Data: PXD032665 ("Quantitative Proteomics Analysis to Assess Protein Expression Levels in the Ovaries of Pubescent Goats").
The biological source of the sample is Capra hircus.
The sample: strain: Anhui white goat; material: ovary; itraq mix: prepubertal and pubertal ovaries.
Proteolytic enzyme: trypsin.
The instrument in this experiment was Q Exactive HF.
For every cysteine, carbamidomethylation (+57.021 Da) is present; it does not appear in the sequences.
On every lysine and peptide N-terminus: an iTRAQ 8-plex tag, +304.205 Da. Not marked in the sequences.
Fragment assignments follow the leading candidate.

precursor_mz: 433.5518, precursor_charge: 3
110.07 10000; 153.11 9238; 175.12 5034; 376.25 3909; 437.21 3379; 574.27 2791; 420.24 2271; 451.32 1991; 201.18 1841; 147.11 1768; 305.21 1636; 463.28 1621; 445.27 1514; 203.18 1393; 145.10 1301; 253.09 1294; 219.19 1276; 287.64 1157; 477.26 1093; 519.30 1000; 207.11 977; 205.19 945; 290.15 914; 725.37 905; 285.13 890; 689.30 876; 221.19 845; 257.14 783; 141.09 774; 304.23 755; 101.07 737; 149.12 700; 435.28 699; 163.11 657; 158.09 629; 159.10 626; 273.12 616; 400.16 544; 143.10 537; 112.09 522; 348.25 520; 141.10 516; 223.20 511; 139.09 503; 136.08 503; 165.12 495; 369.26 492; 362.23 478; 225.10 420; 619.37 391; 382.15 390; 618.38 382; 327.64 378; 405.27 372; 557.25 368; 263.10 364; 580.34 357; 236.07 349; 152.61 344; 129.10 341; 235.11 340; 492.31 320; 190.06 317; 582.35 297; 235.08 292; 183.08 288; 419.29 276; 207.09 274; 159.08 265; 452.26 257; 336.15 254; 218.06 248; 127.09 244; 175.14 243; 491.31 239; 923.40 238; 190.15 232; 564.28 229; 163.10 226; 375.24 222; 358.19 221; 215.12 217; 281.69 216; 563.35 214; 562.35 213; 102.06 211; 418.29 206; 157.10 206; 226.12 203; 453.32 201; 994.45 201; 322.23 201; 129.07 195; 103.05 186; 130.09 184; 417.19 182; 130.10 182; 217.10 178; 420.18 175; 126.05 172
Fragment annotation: 110.07 [imm H]; 112.09 [imm R-NH3]; 158.09 [y1-NH3+]; 175.12 [y1+]; 207.11 [internal SF-CO]; 217.10 [internal SF-H2O]; 225.10 [internal N[Deamidated]H-CO]; 235.11 [internal SF]; 253.09 [internal N[Deamidated]H]; 257.14 [internal HF-CO]; 263.10 [internal FN[Deamidated]]; 273.12 [y2-NH3+]; 285.13 [internal HF]; 287.64 [y4++]; 290.15 [y2+]; 305.21 [intact tag]; 336.15 [y5-H2O++]; 348.25 [a1+]; 376.25 [b1+]; 400.16 [internal FN[Deamidated]H]; 435.28 [a2+]; 437.21 [y3+]; 445.27 [b2-H2O+]; 463.28 [b2+]; 557.25 [y4-NH3+]; 574.27 [y4+]; 689.30 [y5+]; 725.37 [b4+]; 923.40 [y7+]
First choice: ASFN[Deamidated]HFDR
Match confidence: secure
Other candidates: none found
PTMs: deamidation on N4
Chemical formula: C51[13C]7H83N16[15N]O17
Monoisotopic mass: 1297.6358 Da
Error: -1.7 ppm
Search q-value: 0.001
Residues the ladder does not order: none